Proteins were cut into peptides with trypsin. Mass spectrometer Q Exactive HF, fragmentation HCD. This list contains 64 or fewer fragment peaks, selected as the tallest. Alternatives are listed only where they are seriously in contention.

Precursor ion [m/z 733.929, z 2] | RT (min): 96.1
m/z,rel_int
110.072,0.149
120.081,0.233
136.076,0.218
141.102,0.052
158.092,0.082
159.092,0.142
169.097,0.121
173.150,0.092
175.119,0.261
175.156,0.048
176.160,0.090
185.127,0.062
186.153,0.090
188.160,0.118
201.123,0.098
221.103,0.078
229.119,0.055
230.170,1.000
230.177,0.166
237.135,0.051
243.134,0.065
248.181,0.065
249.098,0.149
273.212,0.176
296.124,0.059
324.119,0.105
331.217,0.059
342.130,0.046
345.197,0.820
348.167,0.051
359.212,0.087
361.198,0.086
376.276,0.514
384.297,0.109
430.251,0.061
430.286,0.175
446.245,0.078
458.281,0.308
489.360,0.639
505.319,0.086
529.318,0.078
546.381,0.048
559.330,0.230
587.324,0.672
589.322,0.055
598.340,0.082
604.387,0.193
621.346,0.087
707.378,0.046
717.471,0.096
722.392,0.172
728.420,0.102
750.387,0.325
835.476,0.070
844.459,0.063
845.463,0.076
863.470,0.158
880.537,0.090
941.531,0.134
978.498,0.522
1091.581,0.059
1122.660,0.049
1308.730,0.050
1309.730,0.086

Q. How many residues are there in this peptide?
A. 8 residues long.

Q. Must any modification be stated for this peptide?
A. Yes, it is modified: a TMT 6/10/11-plex tag on the N-terminus and a TMT 6/10/11-plex tag on K8.

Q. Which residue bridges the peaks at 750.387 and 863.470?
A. Delta = 113.083; match: leucine or isoleucine (L/I) (residue mass 113.084).

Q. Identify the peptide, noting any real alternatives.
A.
1. (tmt)-DLEYLDLK(tmt): very high, 99%

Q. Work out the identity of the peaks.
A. Imm-Y (136.076) | int(LD-CO) (201.123) | int(LD) (229.119) | whole tag (230.170) | int(LE) (243.134) | b1 (345.197) | y1 (376.276) | a2 (430.286) | b2 (458.281) | y2 (489.360) | a3 (559.330) | b3 (587.324) | y3 (604.387) | y4 (717.471) | a4 (722.392) | b4 (750.387) | a5 (835.476) | b5-H2O (845.463) | b5 (863.470) | y5 (880.537) | b6 (978.498) | b7 (1091.581) | y7 (1122.660)